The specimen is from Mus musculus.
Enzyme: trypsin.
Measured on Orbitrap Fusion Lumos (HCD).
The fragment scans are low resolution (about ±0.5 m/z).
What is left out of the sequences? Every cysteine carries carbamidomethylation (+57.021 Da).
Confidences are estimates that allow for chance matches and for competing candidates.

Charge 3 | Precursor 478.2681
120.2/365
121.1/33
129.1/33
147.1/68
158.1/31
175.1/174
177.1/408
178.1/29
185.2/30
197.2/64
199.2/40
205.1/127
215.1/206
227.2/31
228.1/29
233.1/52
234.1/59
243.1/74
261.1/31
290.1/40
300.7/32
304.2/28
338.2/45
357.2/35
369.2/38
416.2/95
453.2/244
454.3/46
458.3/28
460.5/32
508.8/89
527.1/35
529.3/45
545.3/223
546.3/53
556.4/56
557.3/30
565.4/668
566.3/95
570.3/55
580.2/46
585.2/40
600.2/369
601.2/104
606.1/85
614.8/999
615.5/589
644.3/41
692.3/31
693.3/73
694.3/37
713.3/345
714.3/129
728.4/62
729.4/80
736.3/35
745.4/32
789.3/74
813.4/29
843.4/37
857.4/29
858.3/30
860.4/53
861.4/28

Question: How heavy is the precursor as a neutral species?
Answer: That works out to 1431.782 Da: (m/z − 1.00728) × 3.

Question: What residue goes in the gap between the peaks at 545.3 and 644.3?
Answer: Observed 99.0, residue mass 99.1, matched to valine (V).

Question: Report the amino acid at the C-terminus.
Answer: R = arginine.

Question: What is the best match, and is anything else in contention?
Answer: GFVLRDTVEQLR (confidence 99%)

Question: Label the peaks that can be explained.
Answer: 120.2 = immonium F; 158.1 = y1-17; 175.1 = y1; 177.1 = a2; 205.1 = b2; 304.2 = b3; 416.2 = y3; 508.8 = y8(2+); 545.3 = y4; 546.3 = y4 M+1; 565.4 = y9(2+); 614.8 = y10(2+); 644.3 = y5; 745.4 = y6; 789.3 = b7; 860.4 = y7; 861.4 = y7 M+1

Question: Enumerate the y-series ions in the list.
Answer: y1, y3, y4, y5, y6, y7, y8, y9 and y10.

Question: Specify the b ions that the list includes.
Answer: b2, b3 and b7.